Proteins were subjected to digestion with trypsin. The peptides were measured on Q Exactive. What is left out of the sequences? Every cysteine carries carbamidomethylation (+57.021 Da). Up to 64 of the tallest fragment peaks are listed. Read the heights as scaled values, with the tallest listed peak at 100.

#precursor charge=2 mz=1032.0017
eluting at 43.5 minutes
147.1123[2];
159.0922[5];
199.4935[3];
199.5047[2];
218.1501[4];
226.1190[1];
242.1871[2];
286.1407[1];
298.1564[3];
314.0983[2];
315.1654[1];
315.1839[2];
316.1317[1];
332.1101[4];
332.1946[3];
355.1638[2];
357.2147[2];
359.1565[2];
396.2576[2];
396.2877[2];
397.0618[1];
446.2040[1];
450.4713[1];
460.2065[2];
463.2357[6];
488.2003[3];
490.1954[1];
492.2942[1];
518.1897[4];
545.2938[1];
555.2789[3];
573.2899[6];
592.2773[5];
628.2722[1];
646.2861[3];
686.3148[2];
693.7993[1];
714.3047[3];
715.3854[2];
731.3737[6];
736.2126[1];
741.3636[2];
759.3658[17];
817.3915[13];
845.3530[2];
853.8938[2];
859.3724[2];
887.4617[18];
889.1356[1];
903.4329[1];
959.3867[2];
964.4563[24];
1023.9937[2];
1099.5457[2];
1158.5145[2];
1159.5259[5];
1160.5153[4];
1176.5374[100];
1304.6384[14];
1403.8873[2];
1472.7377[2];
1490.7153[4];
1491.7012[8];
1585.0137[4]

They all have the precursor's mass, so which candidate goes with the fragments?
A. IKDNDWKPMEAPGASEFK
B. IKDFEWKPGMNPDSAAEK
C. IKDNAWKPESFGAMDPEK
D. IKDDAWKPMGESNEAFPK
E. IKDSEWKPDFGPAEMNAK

Option E, IKDSEWKPDFGPAEMNAK.

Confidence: 0.99
Ion assignments:
1176.5374 y11
964.4563 y9
887.4617 b7
759.3658 b6
1304.6384 y12
817.3915 y8
463.2357 y4
573.2899 b5
731.3737 a6
1159.5259 y11-NH3
592.2773 y5
159.0922 imm. W
1490.7153 y13
332.1101 internal DSE
218.1501 y2
518.1897 internal DSEW
332.1946 y3
646.2861 y6-NH3
555.2789 b5-H2O
1099.5457 b9
357.2147 b3
460.2065 internal KDSE
242.1871 b2
853.8938 y15^2
314.0983 internal DSE-H2O
315.1839 internal WK
355.1638 internal GPAE
1158.5145 y11-H2O
147.1123 y1
741.3636 b6-H2O
545.2938 a5
315.1654 y3-NH3
226.1190 internal GPA
316.1317 internal EW
446.2040 y4-NH3